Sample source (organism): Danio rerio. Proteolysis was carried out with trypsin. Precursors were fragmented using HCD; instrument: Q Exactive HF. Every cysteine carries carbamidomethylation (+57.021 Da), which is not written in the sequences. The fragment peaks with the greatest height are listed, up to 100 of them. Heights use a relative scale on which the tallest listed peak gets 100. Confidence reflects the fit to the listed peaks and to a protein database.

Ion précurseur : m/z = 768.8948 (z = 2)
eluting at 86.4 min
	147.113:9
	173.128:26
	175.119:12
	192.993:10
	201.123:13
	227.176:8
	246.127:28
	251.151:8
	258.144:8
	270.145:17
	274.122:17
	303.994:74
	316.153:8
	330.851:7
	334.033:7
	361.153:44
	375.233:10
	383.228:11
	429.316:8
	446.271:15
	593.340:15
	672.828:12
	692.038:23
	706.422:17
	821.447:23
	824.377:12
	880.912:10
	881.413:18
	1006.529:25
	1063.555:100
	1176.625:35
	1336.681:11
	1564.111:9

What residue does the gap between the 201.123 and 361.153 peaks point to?
The difference is 160.030, which corresponds to cysteine (C) with carbamidomethylation, residue mass 160.031.

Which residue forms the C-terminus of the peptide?
Residue: arginine (R).

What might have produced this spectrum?
1) SLCLGGQDIFATVR (prob. 99%)

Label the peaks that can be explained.
173.128 = a2 | 175.119 = y1 | 201.123 = b2 | 246.127 = LC-CO internal | 274.122 = LC internal | 361.153 = b3 | 375.233 = y3 | 446.271 = y4 | 593.340 = y5 | 706.422 = y6 | 821.447 = y7 | 1006.529 = y9 | 1063.555 = y10 | 1176.625 = y11 | 1336.681 = y12

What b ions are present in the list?
b2 and b3.

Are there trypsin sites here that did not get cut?
Count: 0.

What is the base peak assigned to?
The identity of the m/z 1063.555 peak is y10: the last 10 residues (GGQDIFATVR), charge 1+.